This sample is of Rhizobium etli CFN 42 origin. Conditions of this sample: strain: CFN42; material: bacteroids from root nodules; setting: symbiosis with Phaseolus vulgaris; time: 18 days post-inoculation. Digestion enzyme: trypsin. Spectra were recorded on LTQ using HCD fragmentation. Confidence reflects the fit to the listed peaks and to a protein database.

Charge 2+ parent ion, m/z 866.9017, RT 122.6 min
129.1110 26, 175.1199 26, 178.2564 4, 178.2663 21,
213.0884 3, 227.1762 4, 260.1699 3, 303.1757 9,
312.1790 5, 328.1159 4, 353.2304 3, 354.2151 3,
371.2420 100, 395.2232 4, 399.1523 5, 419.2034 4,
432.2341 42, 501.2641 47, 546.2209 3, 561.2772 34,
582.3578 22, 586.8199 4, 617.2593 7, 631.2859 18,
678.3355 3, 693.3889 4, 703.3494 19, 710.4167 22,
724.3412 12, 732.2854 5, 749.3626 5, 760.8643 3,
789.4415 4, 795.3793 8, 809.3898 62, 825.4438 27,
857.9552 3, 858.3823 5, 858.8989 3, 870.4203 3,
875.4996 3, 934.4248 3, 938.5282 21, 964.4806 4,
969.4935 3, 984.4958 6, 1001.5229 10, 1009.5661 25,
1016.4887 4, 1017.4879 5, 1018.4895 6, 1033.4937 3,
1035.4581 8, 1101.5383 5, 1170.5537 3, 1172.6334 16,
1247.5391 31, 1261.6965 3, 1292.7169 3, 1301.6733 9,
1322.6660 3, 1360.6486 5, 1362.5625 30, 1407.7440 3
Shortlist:
* DPDAFADPDRFDPVR (0.99)
Modifications: none
Formula: C76H109N21O26
Calculated monoisotopic mass: 1731.7853 Da
Precursor mass error: +2.1 ppm
Share of listed intensity explained: 49%
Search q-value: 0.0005
Protein: Cytochrome P450 monooxygenase protein (RHE_PD00251, Q8KLD8)
Protein positions: 337-351
Species: Rhizobium etli
Precursor neutral mass: 1731.789 Da
Identified fragments:
129.1110 26 ?, 175.1199 26 y1, 178.2564 4 ?, 178.2663 21 ?,
213.0884 3 b2, 227.1762 4 ?, 260.1699 3 ?, 303.1757 9 ?,
312.1790 5 ?, 328.1159 4 b3, 353.2304 3 y3-H2O, 354.2151 3 y3-NH3,
371.2420 100 y3, 395.2232 4 ?, 399.1523 5 b4, 419.2034 4 internal-DRF,
432.2341 42 ?, 501.2641 47 y8^2+, 546.2209 3 b5, 561.2772 34 ?,
582.3578 22 ?, 586.8199 4 ?, 617.2593 7 b6, 631.2859 18 internal-PDRFD,
678.3355 3 ?, 693.3889 4 ?, 703.3494 19 y12^2+, 710.4167 22 ?,
724.3412 12 ?, 732.2854 5 b7, 749.3626 5 ?, 760.8643 3 y13^2+,
789.4415 4 y6, 795.3793 8 ?, 809.3898 62 y14^2+, 825.4438 27 ?,
857.9552 3 ?, 858.3823 5 ?, 858.8989 3 ?, 870.4203 3 ?,
875.4996 3 ?, 934.4248 3 ?, 938.5282 21 ?, 964.4806 4 ?,
969.4935 3 ?, 984.4958 6 y8-NH3, 1001.5229 10 y8, 1009.5661 25 ?,
1016.4887 4 ?, 1017.4879 5 ?, 1018.4895 6 ?, 1033.4937 3 ?,
1035.4581 8 ?, 1101.5383 5 ?, 1170.5537 3 y10-NH3, 1172.6334 16 ?,
1247.5391 31 b11, 1261.6965 3 ?, 1292.7169 3 ?, 1301.6733 9 ?,
1322.6660 3 ?, 1360.6486 5 ?, 1362.5625 30 b12, 1407.7440 3 ?